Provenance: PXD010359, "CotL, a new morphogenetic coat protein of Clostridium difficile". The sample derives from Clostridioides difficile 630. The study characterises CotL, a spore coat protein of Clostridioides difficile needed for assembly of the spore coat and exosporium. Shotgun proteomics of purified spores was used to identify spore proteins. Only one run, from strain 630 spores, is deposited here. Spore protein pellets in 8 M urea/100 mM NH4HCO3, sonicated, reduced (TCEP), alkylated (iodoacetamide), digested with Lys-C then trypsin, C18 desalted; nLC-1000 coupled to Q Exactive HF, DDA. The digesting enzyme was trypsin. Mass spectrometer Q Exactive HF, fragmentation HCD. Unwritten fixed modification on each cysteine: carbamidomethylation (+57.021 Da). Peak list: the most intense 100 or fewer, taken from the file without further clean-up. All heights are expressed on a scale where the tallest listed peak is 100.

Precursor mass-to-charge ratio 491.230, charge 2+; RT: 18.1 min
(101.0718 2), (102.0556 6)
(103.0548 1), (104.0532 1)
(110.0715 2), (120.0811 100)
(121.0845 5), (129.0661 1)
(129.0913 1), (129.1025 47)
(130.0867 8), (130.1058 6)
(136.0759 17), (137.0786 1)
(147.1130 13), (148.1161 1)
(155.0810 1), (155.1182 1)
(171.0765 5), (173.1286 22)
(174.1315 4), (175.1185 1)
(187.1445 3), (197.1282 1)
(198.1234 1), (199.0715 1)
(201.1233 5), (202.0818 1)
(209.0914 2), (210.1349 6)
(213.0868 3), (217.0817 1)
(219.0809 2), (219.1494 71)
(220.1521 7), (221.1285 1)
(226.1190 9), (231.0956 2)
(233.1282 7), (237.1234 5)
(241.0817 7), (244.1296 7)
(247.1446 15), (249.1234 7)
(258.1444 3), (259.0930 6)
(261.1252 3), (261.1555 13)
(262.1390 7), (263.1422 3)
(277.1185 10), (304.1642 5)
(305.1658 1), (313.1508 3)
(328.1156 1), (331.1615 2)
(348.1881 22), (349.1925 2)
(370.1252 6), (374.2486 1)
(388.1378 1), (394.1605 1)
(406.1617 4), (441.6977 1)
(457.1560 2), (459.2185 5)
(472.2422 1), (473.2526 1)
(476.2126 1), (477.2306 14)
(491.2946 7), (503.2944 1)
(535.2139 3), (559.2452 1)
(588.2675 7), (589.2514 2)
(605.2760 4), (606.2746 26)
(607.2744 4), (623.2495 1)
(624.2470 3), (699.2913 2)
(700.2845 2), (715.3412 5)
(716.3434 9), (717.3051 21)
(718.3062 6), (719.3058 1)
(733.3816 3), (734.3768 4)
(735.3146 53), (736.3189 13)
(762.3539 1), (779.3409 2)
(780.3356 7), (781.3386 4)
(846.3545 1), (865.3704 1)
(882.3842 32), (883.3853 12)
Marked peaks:
- y1, 147.1130
- y2, 261.1555
- y3, 348.1881
- y4, 477.2306
- y5, 606.2746
- y6, 735.3146
- y7, 882.3842
- y7^2+, 441.6977
- b2, 247.1446
- y1-H2O, 129.1025
- y1-NH3, 130.0867
- y2-NH3, 244.1296
- y3-NH3, 331.1615
- y4-H2O, 459.2185
- y5-H2O, 588.2675
- y5-NH3, 589.2514
- y6-H2O, 717.3051
- a2, 219.1494
- ES-H2O internal, 199.0715
- SN internal, 202.0818
- ES internal, 217.0817
- EE-CO internal, 231.0956
- EE-H2O internal, 241.0817
- FE-CO internal, 249.1234
- EE internal, 259.0930
- FE internal, 277.1185
- EEE-H2O internal, 370.1252
- EEE internal, 388.1378
- FEE internal, 406.1617
- immonium E, 102.0556
- immonium F, 120.0811
- immonium F isotope, 121.0845
- y1-H2O isotope, 130.1058
- y1 isotope, 148.1161
- a2 isotope, 220.1521
- y3 isotope, 349.1925
- y5 isotope, 607.2744
- y6-H2O isotope, 718.3062
- y6-H2O 2nd isotope, 719.3058
- y6 isotope, 736.3189
- y7 isotope, 883.3853
ID: VFEEESNK
Match confidence: high
Modified residues: none | Formula: C42H64N10O17 | Cleavages seen: 7 of 7 | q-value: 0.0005 | Protein: GMP synthase [glutamine-hydrolyzing] (guaA, Q18CT8) | Residues: 306-313 | Organism: Clostridioides difficile | Observed mass: 980.445 Da